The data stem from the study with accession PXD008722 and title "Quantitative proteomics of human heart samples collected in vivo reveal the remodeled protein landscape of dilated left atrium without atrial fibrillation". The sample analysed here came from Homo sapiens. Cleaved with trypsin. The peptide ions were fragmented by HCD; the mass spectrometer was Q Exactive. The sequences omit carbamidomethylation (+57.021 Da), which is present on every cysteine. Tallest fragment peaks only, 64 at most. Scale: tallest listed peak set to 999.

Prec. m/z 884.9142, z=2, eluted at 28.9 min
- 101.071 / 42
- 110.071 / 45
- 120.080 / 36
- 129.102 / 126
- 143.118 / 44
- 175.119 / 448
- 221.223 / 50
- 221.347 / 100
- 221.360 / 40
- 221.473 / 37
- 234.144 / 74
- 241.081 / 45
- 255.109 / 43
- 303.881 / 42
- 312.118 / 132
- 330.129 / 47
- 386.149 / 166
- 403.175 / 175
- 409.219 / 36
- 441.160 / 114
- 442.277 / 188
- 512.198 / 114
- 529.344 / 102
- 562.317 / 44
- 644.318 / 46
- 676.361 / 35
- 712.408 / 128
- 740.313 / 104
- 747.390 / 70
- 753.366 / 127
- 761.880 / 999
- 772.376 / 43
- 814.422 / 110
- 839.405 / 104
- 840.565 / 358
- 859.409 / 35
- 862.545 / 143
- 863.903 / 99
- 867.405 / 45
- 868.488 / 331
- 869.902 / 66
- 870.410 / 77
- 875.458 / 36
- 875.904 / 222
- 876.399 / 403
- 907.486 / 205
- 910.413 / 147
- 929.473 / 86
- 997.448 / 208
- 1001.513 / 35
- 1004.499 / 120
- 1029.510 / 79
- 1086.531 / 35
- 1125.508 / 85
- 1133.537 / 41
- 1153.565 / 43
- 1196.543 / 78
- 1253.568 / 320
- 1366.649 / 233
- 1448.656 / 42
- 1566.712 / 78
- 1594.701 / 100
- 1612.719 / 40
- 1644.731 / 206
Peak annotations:
m/z 175.119: y1
m/z 409.219: y3
m/z 740.313: y6
m/z 910.413: y8
m/z 997.448: y9
m/z 1125.508: y10
m/z 1196.543: y11
m/z 1253.568: y12
m/z 1366.649: y13
m/z 761.880: y14^2
m/z 403.175: b3
m/z 644.318: b6
m/z 772.376: b7
m/z 859.409: b8
m/z 1029.510: b10
m/z 1086.531: b11
m/z 1594.701: b15
m/z 753.366: y14-17^2
m/z 386.149: b3-17
m/z 1001.513: a10
m/z 1566.712: a15
m/z 875.904: p-18^2
m/z 876.399: p-17^2
m/z 101.071: immonium Q
m/z 120.080: immonium F
Likeliest peptide: MDRIGAQSGLGCNSFR
Confidence: near certain
Next best: none found
PTMs: only the fixed ones | Monoisotopic mass: 1767.8145 Da | Precursor mass error: -0.4 ppm | Explained intensity: 53% | Backbone bonds with an ion: 11 of 15 | Residues whose order the peaks leave open: M1-D2, G9-L10, C12-N13, S14-F15